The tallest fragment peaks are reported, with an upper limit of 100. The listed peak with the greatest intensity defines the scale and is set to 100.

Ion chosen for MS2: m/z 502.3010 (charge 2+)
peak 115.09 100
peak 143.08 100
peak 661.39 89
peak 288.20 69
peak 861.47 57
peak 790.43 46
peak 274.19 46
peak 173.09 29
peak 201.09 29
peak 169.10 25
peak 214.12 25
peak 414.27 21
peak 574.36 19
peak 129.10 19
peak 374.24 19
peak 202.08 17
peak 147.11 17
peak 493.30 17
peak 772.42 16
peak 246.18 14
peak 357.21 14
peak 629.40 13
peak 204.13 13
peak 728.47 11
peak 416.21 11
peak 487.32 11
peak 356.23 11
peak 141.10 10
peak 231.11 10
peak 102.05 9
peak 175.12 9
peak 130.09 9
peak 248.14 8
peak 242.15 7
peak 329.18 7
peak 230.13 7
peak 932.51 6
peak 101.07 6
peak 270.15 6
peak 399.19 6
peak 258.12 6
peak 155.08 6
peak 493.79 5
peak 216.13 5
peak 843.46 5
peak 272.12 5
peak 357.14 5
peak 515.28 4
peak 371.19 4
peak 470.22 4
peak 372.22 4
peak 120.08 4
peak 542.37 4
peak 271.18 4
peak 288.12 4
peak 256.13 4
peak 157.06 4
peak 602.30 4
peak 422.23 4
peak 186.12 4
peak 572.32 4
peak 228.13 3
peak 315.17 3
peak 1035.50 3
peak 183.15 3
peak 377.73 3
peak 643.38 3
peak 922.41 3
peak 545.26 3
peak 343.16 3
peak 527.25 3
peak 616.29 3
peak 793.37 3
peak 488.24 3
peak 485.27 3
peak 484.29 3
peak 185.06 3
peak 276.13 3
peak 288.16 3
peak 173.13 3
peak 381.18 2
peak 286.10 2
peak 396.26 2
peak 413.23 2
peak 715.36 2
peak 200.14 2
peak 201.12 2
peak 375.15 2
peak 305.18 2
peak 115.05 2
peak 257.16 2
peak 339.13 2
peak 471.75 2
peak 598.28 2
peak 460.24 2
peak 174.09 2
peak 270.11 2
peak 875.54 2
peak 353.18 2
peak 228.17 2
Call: QFVSKPIGK
How sure: 90%
Mods: none; Molecular formula: C47H78N12O12; Precursor error: +1.2 ppm; Bond coverage: 7 of 8; Order taken from the database: P6-I7
Peaks accounted for: 147.11 (y1); 204.13 (y2); 414.27 (y4); 542.37 (y5); 629.40 (y6); 728.47 (y7); 875.54 (y8); 276.13 (b2); 129.10 (y1-H2O); 130.09 (y1-NH3); 186.12 (y2-H2O); 396.26 (y4-H2O); 258.12 (b2-H2O); 572.32 (b5-H2O); 101.07 (a1); 248.14 (a2); 493.30 (p-H2O(2+)); 493.79 (p-NH3(2+)); 120.08 (F immonium)
Probably co-isolated: AAAESSIQVK/2 at m/z 502.28, with 143.08 (b2); 214.12 (b3); 246.18 (y2); 343.16 (b4); 374.24 (y3); 487.32 (y4); 574.36 (y5); 661.39 (y6); 790.43 (y7); 861.47 (y8); 932.51 (y9)

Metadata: The digestion used trypsin. Fragmentation type: HCD.